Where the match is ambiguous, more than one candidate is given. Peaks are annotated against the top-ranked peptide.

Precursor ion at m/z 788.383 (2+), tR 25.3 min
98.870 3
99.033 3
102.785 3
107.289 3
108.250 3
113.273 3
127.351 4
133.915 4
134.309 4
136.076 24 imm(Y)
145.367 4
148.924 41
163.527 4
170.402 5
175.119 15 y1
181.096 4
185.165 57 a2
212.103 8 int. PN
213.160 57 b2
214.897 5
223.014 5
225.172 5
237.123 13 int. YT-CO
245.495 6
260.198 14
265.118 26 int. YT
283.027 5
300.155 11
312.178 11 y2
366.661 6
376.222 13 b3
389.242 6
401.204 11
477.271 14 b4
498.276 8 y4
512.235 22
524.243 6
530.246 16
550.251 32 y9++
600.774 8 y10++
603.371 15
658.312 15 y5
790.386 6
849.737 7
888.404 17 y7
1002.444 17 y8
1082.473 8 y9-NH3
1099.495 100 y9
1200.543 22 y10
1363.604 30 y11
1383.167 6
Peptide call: VIYTPNSE[Methyl]C[Carbamidomethyl]SVHR - fairly high, 90%
PTMs: methylation on E8 and carbamidomethylation on C9
Explained intensity: 67%
Bond coverage: 9 of 12
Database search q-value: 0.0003
Measured neutral mass: 1574.751 Da
Order not fixed by the main ion series: V1-I2, S7-E8, S10-V11

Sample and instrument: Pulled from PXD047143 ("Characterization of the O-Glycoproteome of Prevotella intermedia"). organism=Prevotella intermedia ATCC 25611 = DSM 20706. Experimental condition: strain: ATCC 25611. Proteolysis was carried out with trypsin. Instrument | Orbitrap Fusion Lumos.